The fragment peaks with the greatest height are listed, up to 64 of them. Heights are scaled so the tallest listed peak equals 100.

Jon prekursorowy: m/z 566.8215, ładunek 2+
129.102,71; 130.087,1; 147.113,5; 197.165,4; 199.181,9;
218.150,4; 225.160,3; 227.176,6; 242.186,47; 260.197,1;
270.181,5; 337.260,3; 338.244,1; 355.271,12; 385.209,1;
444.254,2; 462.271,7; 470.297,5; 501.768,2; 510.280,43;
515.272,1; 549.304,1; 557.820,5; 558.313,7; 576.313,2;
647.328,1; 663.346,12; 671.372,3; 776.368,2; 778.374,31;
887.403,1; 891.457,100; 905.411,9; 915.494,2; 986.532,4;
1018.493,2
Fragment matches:
129.102,y1-H2O
130.087,y1-NH3
147.113,y1
218.150,y2
225.160,b2-NH3
242.186,b2
337.260,b3-H2O
338.244,b3-NH3
355.271,b3
462.271,y4
470.297,b4
501.768,y9-NH3(2+)
510.280,y9(2+)
557.820,precursor-H2O(2+)
558.313,precursor-NH3(2+)
576.313,y5
663.346,y6
671.372,b6
778.374,y7
891.457,y8
915.494,b8
986.532,b9
Interpretation: LKIDSNPFAK (99%)
PTMs: none
Calculated monoisotopic mass: 1131.6288 Da
Error: -0.3 ppm
Intensity explained: 89%

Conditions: Fragmentation used: HCD. The sample consists of synthetic peptides.